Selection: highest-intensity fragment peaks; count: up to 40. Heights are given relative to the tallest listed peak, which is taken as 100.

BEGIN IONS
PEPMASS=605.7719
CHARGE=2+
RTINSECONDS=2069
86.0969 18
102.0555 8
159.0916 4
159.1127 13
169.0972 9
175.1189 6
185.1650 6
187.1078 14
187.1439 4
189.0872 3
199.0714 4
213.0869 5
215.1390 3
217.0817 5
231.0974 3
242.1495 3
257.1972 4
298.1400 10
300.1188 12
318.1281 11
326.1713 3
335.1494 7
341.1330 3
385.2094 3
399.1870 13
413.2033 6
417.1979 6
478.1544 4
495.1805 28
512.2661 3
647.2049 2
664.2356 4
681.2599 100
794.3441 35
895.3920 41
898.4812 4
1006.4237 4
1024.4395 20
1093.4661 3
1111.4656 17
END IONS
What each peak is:
175.1189,y1 +R
335.1494,y2 +C(+57.02)
495.1805,y3 +C(+57.02)
681.2599,y4 +W
341.1330,y4^2+
794.3441,y5 +I
895.3920,y6 +T
1024.4395,y7 +E
1111.4656,y8 +S
187.1078,b2 +VS
417.1979,b4 +ET
478.1544,y3-17
664.2356,y4-17
1006.4237,y7-18
1093.4661,y8-18
169.0972,b2-18
298.1400,b3-18
399.1870,b4-18
159.1127,a2
187.1439,TI-28 internal
189.0872,SE-28 internal
199.0714,SE-18 internal
213.0869,ET-18 internal
215.1390,TI internal
217.0817,SE internal
231.0974,ET internal
300.1188,SET-18 internal
318.1281,SET internal
86.0969,immonium L/I
102.0555,immonium E
159.0916,immonium W
Hits:
* VSETIWC(+57.02)C(+57.02)R: confident
Calculated mass: 1209.5271 Da
Mass error: +1.8 ppm
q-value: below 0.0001
Protein: Proteasome subunit beta (SMACR_08650, A0A8S8ZKE0)
Protein positions: 66-74
Protein's organism: Sordaria macrospora
Observed mass: 1209.529 Da

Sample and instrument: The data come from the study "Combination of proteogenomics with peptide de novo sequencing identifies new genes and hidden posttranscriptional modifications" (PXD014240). The sample under study is from Sordaria macrospora. Peptides were produced with trypsin as the protease.